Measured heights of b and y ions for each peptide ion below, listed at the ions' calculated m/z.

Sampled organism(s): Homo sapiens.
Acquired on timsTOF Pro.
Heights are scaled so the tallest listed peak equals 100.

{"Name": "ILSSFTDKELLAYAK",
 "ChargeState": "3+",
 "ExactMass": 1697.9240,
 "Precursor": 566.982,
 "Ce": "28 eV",
 "mz": [227.1754, 567.8057, 693.3692, 736.8852, 807.4611],
 "intensity": [81.8, 100.0, 69.7, 81.8, 98.5],
 "label": ["b2", "b10^2", "y12^2", "y13^2", "y7"]}

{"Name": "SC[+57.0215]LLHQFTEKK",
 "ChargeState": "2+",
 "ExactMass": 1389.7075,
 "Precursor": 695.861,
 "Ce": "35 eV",
 "mz": [361.1540, 404.2504, 474.2381, 611.2970, 652.3665, 780.4250, 917.4839, 987.4717, 1244.6093],
 "intensity": [60.7, 27.9, 100.0, 24.0, 51.9, 48.1, 34.2, 11.4, 54.4],
 "label": ["b3", "y3", "b4", "b5", "y5", "y6", "y7", "b8", "b10"]}

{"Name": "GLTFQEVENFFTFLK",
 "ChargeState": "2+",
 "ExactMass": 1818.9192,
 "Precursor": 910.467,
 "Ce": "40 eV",
 "mz": [260.1969, 272.1605, 407.2653, 419.2289, 508.3130, 547.2875, 655.3813, 676.3301, 775.3985, 802.4498, 916.4927, 1045.5353, 1144.6038, 1273.6464, 1312.6208, 1401.7048, 1413.6685, 1548.7733, 1673.8210],
 "intensity": [14.1, 78.1, 90.6, 62.5, 31.2, 75.0, 100.0, 29.7, 78.1, 65.6, 95.3, 75.0, 98.4, 57.8, 15.6, 18.8, 98.4, 29.7, 17.2],
 "label": ["y2", "b3", "y3", "b4", "y4", "b5", "y5", "b6", "b7", "y6", "y7", "y8", "y9", "y10", "b11", "y11", "b12", "y12", "b14"]}

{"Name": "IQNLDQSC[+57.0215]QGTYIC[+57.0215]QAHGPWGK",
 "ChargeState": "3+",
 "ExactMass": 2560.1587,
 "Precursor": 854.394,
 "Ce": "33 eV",
 "mz": [356.1928, 469.2769, 487.2664, 520.7402, 544.2878, 584.3038, 658.8138, 712.3624, 799.3945, 881.8931, 925.4091, 989.4384, 1046.9518, 1103.4939, 1153.5571, 1160.5154],
 "intensity": [74.4, 12.8, 74.4, 88.5, 91.0, 33.3, 100.0, 39.7, 55.1, 25.6, 71.8, 29.5, 73.1, 39.7, 53.9, 93.6],
 "label": ["b3", "b4", "y4", "y9^2", "y5", "b5", "y11^2", "b6", "b7", "y15^2", "y16^2", "y17^2", "y18^2", "y19^2", "y10", "y20^2"]}

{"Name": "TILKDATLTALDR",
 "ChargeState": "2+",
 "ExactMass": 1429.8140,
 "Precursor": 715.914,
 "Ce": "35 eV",
 "mz": [215.1390, 290.1459, 328.2231, 403.2299, 456.3181, 474.2671, 571.3450, 575.3148, 642.3821, 688.3988, 743.4298, 789.4465, 856.5139, 860.4836, 975.5106, 1028.5986, 1103.6055, 1141.6827, 1216.6896, 1256.7096],
 "intensity": [25.8, 75.0, 39.2, 36.7, 41.7, 24.2, 100.0, 43.3, 17.5, 40.8, 41.7, 33.3, 8.3, 50.8, 90.8, 17.5, 45.0, 7.5, 50.8, 7.5],
 "label": ["b2", "y2", "b3", "y3", "b4", "y4", "b5", "y5", "b6", "y6", "b7", "y7", "b8", "y8", "y9", "b10", "y10", "b11", "y11", "b12"]}

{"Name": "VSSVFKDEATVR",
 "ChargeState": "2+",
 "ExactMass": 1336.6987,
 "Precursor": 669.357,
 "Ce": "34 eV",
 "mz": [274.1397, 373.2082, 446.2722, 520.2766, 575.3148, 690.3417, 763.3985, 818.4366, 965.5051, 1064.5735, 1151.6055],
 "intensity": [56.5, 10.9, 33.7, 22.8, 65.2, 100.0, 9.8, 88.0, 47.8, 38.0, 33.7],
 "label": ["b3", "b4", "y4", "b5", "y5", "y6", "b7", "y7", "y8", "y9", "y10"]}

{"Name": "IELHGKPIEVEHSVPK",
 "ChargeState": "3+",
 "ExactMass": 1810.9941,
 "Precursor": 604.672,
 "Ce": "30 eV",
 "mz": [243.1339, 244.1656, 284.1661, 343.2340, 348.6874, 388.2267, 430.2660, 493.2769, 509.2900, 550.2984, 567.3250, 567.8113, 623.3455, 660.3695, 678.3933, 691.8750, 696.3675, 735.3910, 775.4461, 785.4410, 795.4359, 833.4516, 849.9623, 924.4785, 1017.5728, 1037.5626, 1134.6154],
 "intensity": [64.6, 30.3, 60.6, 64.6, 50.5, 41.4, 60.6, 34.4, 36.4, 61.6, 81.8, 56.5, 47.5, 100.0, 41.4, 37.4, 23.2, 40.4, 25.2, 35.4, 30.3, 63.6, 23.2, 31.3, 20.2, 21.2, 44.4],
 "label": ["b2", "y2", "y5^2", "y3", "y6^2", "b7^2", "y4", "b4", "b9^2", "b5", "y5", "y10^2", "b11^2", "y12^2", "b6", "b12^2", "y6", "b13^2", "b7", "y14^2", "y7", "b15^2", "y15^2", "y8", "b9", "y9", "y10"]}

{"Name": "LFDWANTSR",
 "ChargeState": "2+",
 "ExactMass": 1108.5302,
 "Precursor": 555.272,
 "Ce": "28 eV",
 "mz": [376.1867, 477.2416, 548.2787, 562.2660, 734.3580, 849.3849, 996.4534],
 "intensity": [100.0, 90.2, 38.5, 26.2, 9.0, 76.2, 52.4],
 "label": ["b3", "y4", "y5", "b4", "y6", "y7", "y8"]}

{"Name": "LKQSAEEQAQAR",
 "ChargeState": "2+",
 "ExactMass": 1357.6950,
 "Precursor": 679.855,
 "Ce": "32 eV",
 "mz": [242.1863, 370.2449, 374.2146, 445.2518, 457.2769, 573.3104, 702.3529, 831.3955, 902.4326, 989.4647, 1113.5535, 1117.5232],
 "intensity": [96.2, 66.4, 20.6, 43.9, 41.1, 100.0, 49.5, 69.1, 41.1, 23.4, 22.4, 72.9],
 "label": ["b2", "b3", "y3", "y4", "b4", "y5", "y6", "y7", "y8", "y9", "b10", "y10"]}

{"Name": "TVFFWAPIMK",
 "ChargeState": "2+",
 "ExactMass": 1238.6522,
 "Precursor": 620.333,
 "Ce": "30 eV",
 "mz": [278.1533, 348.1918, 488.2901, 559.3272, 745.4066, 892.4750, 1039.5433],
 "intensity": [38.2, 77.6, 100.0, 11.8, 25.0, 39.5, 43.4],
 "label": ["y2", "b3", "y4", "y5", "y6", "y7", "y8"]}

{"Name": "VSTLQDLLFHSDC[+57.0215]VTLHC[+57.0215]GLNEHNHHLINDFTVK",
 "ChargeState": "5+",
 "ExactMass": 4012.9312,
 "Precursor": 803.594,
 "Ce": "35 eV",
 "mz": [288.1554, 347.2289, 494.2973, 543.8007, 609.3243, 621.3299, 644.3250, 669.3517, 723.3672, 836.4512, 859.4239, 870.4931, 944.4766, 949.5353, 1086.5942, 1093.0215, 1149.0563, 1149.5635, 1206.0778, 1223.6531, 1249.6215],
 "intensity": [37.2, 40.7, 34.9, 100.0, 32.6, 24.4, 30.2, 43.0, 55.8, 91.8, 51.2, 44.2, 52.3, 72.1, 59.3, 50.0, 64.0, 44.2, 29.1, 50.0, 20.9],
 "label": ["b3", "y3", "y4", "y9^2", "y5", "b11^2", "b6", "y11^2", "y6", "y7", "y14^2", "b8", "y16^2", "y8", "y9", "y18^2", "b20^2", "y19^2", "b21^2", "y10", "y21^2"]}

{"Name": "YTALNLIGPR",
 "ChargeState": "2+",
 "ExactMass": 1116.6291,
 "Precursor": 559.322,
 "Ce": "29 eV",
 "mz": [265.1183, 272.1717, 329.1932, 336.1554, 442.2773, 449.2395, 555.3613, 563.2824, 669.4042, 676.3665, 782.4883, 846.4720, 853.5254, 954.5731],
 "intensity": [20.4, 36.5, 53.3, 48.2, 100.0, 28.5, 46.0, 40.9, 68.6, 29.2, 75.9, 14.6, 73.7, 67.1],
 "label": ["b2", "y2", "y3", "b3", "y4", "b4", "y5", "b5", "y6", "b6", "y7", "b8", "y8", "y9"]}